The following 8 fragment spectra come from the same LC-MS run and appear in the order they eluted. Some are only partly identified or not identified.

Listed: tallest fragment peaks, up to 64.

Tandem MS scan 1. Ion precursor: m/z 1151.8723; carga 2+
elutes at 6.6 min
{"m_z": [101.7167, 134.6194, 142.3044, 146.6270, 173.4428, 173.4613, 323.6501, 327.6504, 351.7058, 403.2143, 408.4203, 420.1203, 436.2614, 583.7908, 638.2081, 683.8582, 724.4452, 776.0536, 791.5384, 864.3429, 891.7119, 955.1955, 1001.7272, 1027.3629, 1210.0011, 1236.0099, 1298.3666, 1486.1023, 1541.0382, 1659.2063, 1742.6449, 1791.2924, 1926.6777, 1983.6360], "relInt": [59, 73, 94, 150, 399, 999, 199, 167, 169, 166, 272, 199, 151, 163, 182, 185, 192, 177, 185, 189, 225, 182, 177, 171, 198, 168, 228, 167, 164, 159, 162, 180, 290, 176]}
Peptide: no reliable match

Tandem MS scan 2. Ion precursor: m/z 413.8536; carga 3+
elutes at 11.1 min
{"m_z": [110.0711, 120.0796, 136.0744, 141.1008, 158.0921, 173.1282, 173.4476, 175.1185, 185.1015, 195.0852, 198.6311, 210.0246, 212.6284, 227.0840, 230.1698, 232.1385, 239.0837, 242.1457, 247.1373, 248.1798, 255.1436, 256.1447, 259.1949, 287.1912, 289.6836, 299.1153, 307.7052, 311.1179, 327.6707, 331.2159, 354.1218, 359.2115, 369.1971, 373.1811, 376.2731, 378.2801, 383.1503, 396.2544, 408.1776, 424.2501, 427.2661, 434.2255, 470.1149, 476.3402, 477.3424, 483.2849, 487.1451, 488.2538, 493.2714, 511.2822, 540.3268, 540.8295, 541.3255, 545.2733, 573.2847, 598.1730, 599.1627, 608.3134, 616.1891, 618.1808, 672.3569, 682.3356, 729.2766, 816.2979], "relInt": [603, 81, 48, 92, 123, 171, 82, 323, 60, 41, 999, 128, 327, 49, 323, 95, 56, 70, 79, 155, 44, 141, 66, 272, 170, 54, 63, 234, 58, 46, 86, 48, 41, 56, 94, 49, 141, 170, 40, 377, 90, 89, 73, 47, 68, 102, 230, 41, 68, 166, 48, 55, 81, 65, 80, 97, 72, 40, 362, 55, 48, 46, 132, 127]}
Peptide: unidentified

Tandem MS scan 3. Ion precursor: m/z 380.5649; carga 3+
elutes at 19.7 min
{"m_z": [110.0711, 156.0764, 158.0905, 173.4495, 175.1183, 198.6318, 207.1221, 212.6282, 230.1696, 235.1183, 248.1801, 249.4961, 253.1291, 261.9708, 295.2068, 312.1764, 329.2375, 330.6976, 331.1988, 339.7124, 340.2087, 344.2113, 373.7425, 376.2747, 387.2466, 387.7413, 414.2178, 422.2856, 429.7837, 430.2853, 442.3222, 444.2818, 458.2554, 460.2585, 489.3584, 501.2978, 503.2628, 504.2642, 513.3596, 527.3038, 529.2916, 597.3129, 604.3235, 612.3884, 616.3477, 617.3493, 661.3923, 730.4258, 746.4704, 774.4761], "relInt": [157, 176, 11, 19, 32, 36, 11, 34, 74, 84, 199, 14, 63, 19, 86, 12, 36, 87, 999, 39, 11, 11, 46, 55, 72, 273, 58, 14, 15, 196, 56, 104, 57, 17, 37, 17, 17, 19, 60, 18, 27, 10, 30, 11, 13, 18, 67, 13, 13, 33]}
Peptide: unidentified

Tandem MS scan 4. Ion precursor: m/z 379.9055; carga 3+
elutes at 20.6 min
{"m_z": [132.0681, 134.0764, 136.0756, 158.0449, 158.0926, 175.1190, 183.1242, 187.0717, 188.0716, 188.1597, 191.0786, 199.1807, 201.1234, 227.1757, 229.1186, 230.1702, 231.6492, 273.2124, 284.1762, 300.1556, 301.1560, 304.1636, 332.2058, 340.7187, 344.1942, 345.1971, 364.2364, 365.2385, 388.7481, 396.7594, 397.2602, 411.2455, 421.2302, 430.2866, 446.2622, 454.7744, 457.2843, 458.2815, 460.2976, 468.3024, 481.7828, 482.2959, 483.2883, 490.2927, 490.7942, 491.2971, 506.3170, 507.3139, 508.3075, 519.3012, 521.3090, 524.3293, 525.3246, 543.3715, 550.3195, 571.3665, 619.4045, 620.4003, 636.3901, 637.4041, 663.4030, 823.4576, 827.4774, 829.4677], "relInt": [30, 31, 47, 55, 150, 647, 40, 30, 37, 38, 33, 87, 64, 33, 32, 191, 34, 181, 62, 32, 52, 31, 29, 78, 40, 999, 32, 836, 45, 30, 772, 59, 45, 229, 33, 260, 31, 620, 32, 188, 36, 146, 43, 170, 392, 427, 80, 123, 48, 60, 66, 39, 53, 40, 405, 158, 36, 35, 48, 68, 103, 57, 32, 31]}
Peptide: [TMT6plex]-DILHRVR
Certainty: likely, 75%
Explained peaks:
158.0926 y_1-NH3
175.1190 y_1
199.1807 int IL-CO
227.1757 int IL
230.1702 tag ion
284.1762 y_4++
332.2058 y_5-NH3++
340.7187 y_5++
345.1971 b_1
364.2364 int ILH
388.7481 y_6-NH3++
397.2602 y_6++
430.2866 y_3
458.2815 b_2
482.2959 b_6++
506.3170 int LHRV
543.3715 a_3
550.3195 y_4-NH3
571.3665 b_3
663.4030 y_5-NH3

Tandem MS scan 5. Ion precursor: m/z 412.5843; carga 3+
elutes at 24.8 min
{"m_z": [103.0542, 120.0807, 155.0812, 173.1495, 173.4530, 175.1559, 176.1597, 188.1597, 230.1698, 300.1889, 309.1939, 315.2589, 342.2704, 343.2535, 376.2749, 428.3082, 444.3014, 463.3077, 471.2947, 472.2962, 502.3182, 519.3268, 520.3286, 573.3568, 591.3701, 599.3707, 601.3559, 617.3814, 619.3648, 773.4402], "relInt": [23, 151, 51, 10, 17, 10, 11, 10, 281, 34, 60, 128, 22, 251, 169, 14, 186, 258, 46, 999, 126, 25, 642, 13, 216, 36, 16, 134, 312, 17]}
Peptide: [TMT6plex]-IEFPGSK[TMT6plex]
Certainty: very likely, 95%
Molecular formula: C52[13C]8H96N10[15N]2O15 | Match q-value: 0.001 | Order not shown by the fragments: none
Explained peaks:
120.0807 imm(F)
155.0812 int PG
230.1698 tag ion
300.1889 y_4-H2O++
309.1939 y_4++
315.2589 a_1
343.2535 b_1
376.2749 y_1
444.3014 a_2
463.3077 y_2
472.2962 b_2
502.3182 y_3-H2O
520.3286 y_3
591.3701 a_3
599.3707 y_4-H2O
601.3559 b_3-H2O
617.3814 y_4
619.3648 b_3
773.4402 b_5

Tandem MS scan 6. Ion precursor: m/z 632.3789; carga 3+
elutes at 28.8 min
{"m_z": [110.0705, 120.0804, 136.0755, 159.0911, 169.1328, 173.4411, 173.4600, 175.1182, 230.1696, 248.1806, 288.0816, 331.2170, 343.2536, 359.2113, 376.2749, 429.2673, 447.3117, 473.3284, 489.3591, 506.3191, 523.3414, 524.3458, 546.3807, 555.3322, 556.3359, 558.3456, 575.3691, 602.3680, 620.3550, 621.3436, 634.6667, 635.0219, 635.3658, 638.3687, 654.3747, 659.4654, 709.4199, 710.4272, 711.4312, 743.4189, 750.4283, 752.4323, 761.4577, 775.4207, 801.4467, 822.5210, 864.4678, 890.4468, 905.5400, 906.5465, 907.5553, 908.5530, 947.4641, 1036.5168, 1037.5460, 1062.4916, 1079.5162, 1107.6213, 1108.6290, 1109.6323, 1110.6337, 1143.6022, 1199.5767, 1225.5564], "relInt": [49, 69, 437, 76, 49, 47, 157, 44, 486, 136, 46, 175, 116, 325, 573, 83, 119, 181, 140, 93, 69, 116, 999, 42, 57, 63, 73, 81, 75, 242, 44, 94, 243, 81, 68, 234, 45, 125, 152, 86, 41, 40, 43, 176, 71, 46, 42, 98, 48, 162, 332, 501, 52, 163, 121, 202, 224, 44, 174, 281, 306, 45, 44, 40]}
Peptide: unidentified

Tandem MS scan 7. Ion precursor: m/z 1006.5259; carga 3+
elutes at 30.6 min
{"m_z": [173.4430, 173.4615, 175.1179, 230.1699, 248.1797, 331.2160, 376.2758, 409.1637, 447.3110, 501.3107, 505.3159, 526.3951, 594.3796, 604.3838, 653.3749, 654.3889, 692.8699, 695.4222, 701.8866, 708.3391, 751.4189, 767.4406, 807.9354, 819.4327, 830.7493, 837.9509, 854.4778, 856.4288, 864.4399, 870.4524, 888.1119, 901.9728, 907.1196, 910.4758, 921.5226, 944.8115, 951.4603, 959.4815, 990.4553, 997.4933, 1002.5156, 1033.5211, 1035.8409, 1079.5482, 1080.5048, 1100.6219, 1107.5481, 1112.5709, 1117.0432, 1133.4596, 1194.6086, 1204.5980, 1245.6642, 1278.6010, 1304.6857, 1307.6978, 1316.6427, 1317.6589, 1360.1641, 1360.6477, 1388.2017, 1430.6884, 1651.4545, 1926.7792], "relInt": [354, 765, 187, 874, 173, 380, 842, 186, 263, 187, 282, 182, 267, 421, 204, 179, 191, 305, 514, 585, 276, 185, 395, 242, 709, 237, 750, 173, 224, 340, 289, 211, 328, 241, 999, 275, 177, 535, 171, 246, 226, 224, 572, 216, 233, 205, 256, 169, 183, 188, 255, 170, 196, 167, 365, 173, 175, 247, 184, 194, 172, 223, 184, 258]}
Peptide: [TMT6plex]-K[TMT6plex]EWVENTGVGDEDFVSYVEK[TMT6plex]
Certainty: near certain, 98%
Molecular formula: C128[13C]12H212N27[15N]3O43 | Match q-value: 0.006 | Order not shown by the fragments: K1-V4, E5-G8, G10-E12, F14-V15
Explained peaks:
230.1699 tag ion
376.2758 y_1
501.3107 b_4++
505.3159 y_2
604.3838 y_3
701.8866 b_8++
751.4189 b_9++
767.4406 y_4
854.4778 y_5
901.9728 b_12++
959.4815 b_13++
1100.6219 y_7
1117.0432 b_16-H2O++

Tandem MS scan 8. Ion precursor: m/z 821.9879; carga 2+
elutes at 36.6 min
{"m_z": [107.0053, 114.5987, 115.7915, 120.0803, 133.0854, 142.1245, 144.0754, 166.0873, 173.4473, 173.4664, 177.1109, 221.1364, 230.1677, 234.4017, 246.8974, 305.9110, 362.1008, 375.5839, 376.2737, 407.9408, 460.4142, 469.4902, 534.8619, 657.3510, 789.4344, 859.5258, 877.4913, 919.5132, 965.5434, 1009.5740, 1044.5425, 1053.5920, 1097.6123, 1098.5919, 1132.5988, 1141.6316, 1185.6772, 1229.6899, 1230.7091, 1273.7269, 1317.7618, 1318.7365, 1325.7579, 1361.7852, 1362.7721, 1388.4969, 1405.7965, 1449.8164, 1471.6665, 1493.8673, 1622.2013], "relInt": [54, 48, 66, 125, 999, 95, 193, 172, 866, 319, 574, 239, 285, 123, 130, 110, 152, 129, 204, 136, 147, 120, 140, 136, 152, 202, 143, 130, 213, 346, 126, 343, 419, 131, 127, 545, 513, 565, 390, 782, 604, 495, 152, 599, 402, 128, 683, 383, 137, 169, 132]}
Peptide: unassigned

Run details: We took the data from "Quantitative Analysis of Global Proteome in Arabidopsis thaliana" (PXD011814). The sample comes from Arabidopsis thaliana. Experimental condition: material: seedling. The peptides come from proteins digested with trypsin. Spectra from Q Exactive, fragmentation method HCD.